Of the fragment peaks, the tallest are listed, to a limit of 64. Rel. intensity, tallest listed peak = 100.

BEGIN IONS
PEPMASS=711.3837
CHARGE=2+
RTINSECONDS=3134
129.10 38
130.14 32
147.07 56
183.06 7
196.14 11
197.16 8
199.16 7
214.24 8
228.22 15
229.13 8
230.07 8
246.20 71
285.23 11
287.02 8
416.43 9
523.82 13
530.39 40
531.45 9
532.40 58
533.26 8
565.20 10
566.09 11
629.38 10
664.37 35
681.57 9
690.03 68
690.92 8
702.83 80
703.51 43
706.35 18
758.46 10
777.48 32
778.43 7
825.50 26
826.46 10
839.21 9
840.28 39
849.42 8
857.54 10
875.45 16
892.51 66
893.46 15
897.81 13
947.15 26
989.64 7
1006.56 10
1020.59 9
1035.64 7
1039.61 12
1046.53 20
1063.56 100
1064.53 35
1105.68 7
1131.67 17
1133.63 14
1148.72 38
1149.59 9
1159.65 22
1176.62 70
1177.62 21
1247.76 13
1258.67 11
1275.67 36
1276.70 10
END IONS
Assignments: nothing assigned
Sequences that fit: unknown

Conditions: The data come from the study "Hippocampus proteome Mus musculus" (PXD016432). Taxon: Mus musculus. Proteolytic enzyme: trypsin. Run on Orbitrap Fusion ETD, fragmented with HCD. Fragment tolerance: 0.5 m/z.